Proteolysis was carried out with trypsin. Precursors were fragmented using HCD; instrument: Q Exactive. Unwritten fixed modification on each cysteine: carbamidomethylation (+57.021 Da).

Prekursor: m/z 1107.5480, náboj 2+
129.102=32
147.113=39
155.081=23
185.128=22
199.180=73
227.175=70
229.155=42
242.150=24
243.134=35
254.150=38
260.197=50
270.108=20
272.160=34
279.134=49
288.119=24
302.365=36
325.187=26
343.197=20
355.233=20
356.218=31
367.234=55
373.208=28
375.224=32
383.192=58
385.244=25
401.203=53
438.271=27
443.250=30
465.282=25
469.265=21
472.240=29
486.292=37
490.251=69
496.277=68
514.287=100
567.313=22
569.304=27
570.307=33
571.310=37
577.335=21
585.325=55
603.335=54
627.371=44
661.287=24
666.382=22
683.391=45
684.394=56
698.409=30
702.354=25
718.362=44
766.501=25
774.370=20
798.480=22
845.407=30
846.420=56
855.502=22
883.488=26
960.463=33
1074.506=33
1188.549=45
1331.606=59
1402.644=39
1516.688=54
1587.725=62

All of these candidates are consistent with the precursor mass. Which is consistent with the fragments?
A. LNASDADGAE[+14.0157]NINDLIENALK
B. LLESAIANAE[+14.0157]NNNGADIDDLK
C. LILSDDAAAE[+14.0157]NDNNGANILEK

Chosen: B (LLESAIANAE[+14.0157]NNNGADIDDLK). How many b and y ions match? 2 for A, 21 for B and 2 for C.

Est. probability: 0.90
Peak assignments: y1-H2O = 129.102 | y1 = 147.113 | AI internal = 185.128 | a2 = 199.180 | b2 = 227.175 | LE internal = 243.134 | SAI-H2O internal = 254.150 | y2 = 260.197 | ESA-H2O internal = 270.108 | SAI internal = 272.160 | ESA internal = 288.119 | SAIA internal = 343.197 | b3 = 356.218 | y3 = 375.224 | LESA internal = 401.203 | b4 = 443.250 | y4-H2O = 472.240 | a5 = 486.292 | y4 = 490.251 | b5-H2O = 496.277 | b5 = 514.287 | y5-H2O = 585.325 | y5 = 603.335 | b6 = 627.371 | b7 = 698.409 | y6 = 718.362 | y8 = 846.420 | b9 = 883.488 | y9 = 960.463 | y10 = 1074.506 | y11 = 1188.549 | y12 = 1331.606 | y13 = 1402.644 | y14 = 1516.688 | y15 = 1587.725